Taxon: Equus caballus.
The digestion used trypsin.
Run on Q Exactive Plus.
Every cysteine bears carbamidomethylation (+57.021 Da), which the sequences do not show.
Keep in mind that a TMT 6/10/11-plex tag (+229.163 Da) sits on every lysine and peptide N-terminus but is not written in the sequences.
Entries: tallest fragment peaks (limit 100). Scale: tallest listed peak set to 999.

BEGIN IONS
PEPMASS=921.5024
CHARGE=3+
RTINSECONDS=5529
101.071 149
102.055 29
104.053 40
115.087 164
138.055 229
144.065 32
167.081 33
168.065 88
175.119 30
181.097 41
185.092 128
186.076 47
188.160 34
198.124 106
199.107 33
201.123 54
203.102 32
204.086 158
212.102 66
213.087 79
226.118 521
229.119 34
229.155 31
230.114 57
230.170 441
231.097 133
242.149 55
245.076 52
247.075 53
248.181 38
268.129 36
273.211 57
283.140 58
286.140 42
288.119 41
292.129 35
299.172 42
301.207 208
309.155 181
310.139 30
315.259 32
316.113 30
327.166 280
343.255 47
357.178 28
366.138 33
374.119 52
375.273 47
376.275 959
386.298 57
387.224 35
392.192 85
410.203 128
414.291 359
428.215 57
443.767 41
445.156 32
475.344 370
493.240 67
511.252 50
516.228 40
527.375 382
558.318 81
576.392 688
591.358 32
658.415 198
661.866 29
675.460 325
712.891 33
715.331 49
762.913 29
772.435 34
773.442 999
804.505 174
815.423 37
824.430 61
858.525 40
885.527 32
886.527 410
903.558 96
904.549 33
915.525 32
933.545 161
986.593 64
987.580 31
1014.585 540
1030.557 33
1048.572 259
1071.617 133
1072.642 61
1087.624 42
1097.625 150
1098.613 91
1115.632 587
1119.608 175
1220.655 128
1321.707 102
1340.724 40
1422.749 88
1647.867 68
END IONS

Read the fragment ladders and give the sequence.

The 3+ precursor ion, m/z 921.5024, has neutral mass 2761.485 Da.

y ions in order from the C-terminus, measured from water plus a proton (19.018):
y1 376.275: +357.257 = K(+229.16)
y2 475.344: +99.069 = V
y3 576.392: +101.048 = T
y4 675.460: +99.068 = V
y5 804.505: +129.045 = E
y6 933.545: +129.040 = E
y7 1048.572: +115.027 = D
y8 1119.608: +71.036 = A
y9 1220.655: +101.047 = T
y10 1321.707: +101.052 = T
y11 1422.749: +101.042 = T
y13 1647.867: +225.118 = maybe P + Q; order not shown
Last y ion to whole peptide (MH+): 1114.63 = residues not identified by this step

Reading the b ions from the N-terminus, with a proton (1.007) as the start:
b1 301.207: +300.200 = A with the terminal +229.16
b2 414.291: +113.084 = L/I
b3 527.375: +113.084 = L/I
b4 658.415: +131.040 = M
b5 773.442: +115.027 = D
b6 886.527: +113.085 = L/I
b7 1014.585: +128.058 = Q
b8 1115.632: +101.047 = T

Reading, N- to C-terminus: ALLMDLQT[225.118]TTTADEEVTVK (unresolved stretches are given as masses). Any L could be I.

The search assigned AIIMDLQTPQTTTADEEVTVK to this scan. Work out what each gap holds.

- PQ: calculated 225.111, observed 225.118
Whole peptide: calculated 2761.483 Da, measured 2761.485.

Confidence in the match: 0.99
Fragment annotation:
101.071 → Imm-Q
102.055 → Imm-E
104.053 → Imm-M
181.097 → int TP-H2O
185.092 → int TT-H2O
198.124 → int PQ-CO
199.107 → int TP
201.123 → int VT
203.102 → int TT
212.102 → int QT-H2O
226.118 → int PQ
229.119 → int DL
230.114 → int QT
230.170 → cleaved tag
242.149 → int LQ
245.076 → int DE
247.075 → int MD
273.211 → a1
288.119 → int TAD
301.207 → b1
309.155 → int QTP-H2O
316.113 → int ADE
327.166 → int QTP
357.178 → int DLQ
374.119 → int DEE
376.275 → y1
386.298 → a2
414.291 → b2
428.215 → int TPQT
445.156 → int ADEE
475.344 → y2
527.375 → b3
576.392 → y3
658.415 → b4
675.460 → y4
773.442 → b5
804.505 → y5
815.423 → y13-H2O^2
824.430 → y13^2
886.527 → b6
933.545 → y6
986.593 → a7
1014.585 → b7
1030.557 → y7-H2O
1048.572 → y7
1097.625 → b8-H2O
1098.613 → b8-NH3
1115.632 → b8
1119.608 → y8
1220.655 → y9
1321.707 → y10
1422.749 → y11
1647.867 → y13